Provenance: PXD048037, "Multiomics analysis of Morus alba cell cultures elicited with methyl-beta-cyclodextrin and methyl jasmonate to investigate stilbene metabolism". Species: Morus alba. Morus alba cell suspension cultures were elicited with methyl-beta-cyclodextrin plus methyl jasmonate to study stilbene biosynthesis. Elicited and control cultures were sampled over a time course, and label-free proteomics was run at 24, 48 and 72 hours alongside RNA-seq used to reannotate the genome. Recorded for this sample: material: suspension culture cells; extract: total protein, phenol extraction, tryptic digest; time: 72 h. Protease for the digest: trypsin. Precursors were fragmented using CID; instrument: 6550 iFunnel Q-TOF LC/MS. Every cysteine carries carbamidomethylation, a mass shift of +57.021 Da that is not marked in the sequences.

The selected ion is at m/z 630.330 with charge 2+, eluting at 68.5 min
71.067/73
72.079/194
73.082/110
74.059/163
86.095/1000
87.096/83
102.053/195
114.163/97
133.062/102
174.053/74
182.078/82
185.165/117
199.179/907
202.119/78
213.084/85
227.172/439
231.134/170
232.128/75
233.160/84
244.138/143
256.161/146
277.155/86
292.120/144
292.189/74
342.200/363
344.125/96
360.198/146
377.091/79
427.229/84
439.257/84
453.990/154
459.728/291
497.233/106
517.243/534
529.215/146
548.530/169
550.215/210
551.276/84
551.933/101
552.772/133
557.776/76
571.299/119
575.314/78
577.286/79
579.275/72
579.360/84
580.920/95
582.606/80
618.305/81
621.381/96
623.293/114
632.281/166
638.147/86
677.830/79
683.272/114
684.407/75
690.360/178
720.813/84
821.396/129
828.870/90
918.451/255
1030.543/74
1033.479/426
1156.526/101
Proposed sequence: LIDPMLECLR
Estimated confidence: high
Modified residues: only the fixed ones; Theoretical neutral mass: 1258.6414 Da; Matched intensity: 46%; Bond coverage: 4 of 9; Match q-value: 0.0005; Source protein: Phenylalanine ammonia-lyase (PAL, A0A068CAA9); Protein positions: 707-716; Observed mass: 1258.645 Da
Annotation:
71.067/73 unassigned
72.079/194 unassigned
73.082/110 unassigned
74.059/163 unassigned
86.095/1000 immonium L/I
87.096/83 unassigned
102.053/195 unassigned
114.163/97 unassigned
133.062/102 unassigned
174.053/74 unassigned
182.078/82 unassigned
185.165/117 unassigned
199.179/907 a2
202.119/78 unassigned
213.084/85 unassigned
227.172/439 b2
231.134/170 unassigned
232.128/75 unassigned
233.160/84 unassigned
244.138/143 unassigned
256.161/146 unassigned
277.155/86 unassigned
292.120/144 unassigned
292.189/74 unassigned
342.200/363 b3
344.125/96 internal DPM
360.198/146 unassigned
377.091/79 unassigned
427.229/84 unassigned
439.257/84 b4
453.990/154 unassigned
459.728/291 y7(2+)
497.233/106 unassigned
517.243/534 y8(2+)
529.215/146 unassigned
548.530/169 unassigned
550.215/210 unassigned
551.276/84 unassigned
551.933/101 unassigned
552.772/133 unassigned
557.776/76 unassigned
571.299/119 unassigned
575.314/78 unassigned
577.286/79 unassigned
579.275/72 unassigned
579.360/84 unassigned
580.920/95 unassigned
582.606/80 unassigned
618.305/81 unassigned
621.381/96 unassigned
623.293/114 unassigned
632.281/166 unassigned
638.147/86 unassigned
677.830/79 unassigned
683.272/114 unassigned
684.407/75 unassigned
690.360/178 y5
720.813/84 unassigned
821.396/129 y6
828.870/90 unassigned
918.451/255 y7
1030.543/74 unassigned
1033.479/426 y8
1156.526/101 unassigned